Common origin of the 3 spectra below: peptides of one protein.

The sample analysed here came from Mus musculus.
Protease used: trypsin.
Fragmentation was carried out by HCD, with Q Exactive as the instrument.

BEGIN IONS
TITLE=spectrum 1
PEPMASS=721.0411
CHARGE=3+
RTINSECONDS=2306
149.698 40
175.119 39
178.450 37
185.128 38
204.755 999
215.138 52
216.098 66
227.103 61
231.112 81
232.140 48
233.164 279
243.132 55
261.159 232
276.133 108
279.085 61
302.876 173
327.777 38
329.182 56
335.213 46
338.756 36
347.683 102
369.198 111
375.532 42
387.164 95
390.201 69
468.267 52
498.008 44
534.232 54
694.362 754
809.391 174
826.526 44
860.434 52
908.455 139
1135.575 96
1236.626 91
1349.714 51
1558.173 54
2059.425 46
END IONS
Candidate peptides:
  FLEFQFLTGGLVDPEVHGR - 0.99
Peak annotations: 175.119 -> y1 | 215.138 -> internal-LT | 216.098 -> internal-TGG | 227.103 -> internal-PE | 232.140 -> y2 | 233.164 -> a2 | 243.132 -> internal-LE | 261.159 -> b2 | 276.133 -> internal-FQ | 329.182 -> internal-LTGG | 347.683 -> y6++ | 369.198 -> y3 | 390.201 -> b3 | 468.267 -> y4 | 694.362 -> y6 | 809.391 -> y7 | 908.455 -> y8 | 1135.575 -> y11 | 1236.626 -> y12 | 1349.714 -> y13

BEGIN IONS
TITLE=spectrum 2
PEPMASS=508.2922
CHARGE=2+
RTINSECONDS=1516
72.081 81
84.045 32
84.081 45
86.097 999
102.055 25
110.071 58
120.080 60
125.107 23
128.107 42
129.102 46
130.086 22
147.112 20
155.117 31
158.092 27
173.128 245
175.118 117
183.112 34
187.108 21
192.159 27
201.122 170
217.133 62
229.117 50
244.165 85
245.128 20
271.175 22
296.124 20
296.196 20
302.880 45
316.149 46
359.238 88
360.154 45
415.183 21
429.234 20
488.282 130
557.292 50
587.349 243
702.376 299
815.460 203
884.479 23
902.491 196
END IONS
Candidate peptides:
  LSLDVEALR - 0.99
Peak annotations: 72.081 -> Imm-V | 84.045 -> Imm-E-H2O | 86.097 -> Imm-L/I | 102.055 -> Imm-E | 158.092 -> y1-NH3 | 173.128 -> a2 | 175.118 -> y1 | 183.112 -> b2-H2O | 201.122 -> b2 | 229.117 -> internal-LD | 271.175 -> y2-NH3 | 296.196 -> b3-H2O | 316.149 -> internal-SLD | 359.238 -> y3 | 415.183 -> internal-DVEA | 429.234 -> b4 | 488.282 -> y4 | 587.349 -> y5 | 702.376 -> y6 | 815.460 -> y7 | 884.479 -> y8-H2O | 902.491 -> y8

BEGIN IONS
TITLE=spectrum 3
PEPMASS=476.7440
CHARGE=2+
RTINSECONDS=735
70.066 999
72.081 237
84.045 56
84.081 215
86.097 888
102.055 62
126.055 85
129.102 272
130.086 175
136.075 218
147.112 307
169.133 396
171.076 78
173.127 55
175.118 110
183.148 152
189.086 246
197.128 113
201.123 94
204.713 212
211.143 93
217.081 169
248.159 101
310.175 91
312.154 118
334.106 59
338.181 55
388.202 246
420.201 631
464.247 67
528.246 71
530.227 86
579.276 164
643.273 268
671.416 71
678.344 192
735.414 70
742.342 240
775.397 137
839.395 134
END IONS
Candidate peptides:
  LPVDM(+15.99)AYK - 0.99
Peak annotations: 70.066 -> Imm-P | 72.081 -> Imm-V | 84.081 -> Imm-K-NH3 | 86.097 -> Imm-L/I | 129.102 -> y1-H2O | 130.086 -> y1-NH3 | 136.075 -> Imm-Y | 147.112 -> y1 | 169.133 -> internal-PV-CO | 183.148 -> a2 | 197.128 -> internal-PV | 211.143 -> b2 | 310.175 -> y2 | 312.154 -> internal-PVD | 334.106 -> internal-DM(+15.99)A | 388.202 -> y7-CH4SO++ | 420.201 -> y7++ | 464.247 -> y4-CH4SO | 528.246 -> y4 | 530.227 -> internal-PVDM(+15.99)A | 579.276 -> y5-CH4SO | 643.273 -> y5 | 678.344 -> y6-CH4SO | 742.342 -> y6 | 775.397 -> y7-CH4SO | 839.395 -> y7

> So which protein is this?
Desmoplakin (Dsp, E9Q557).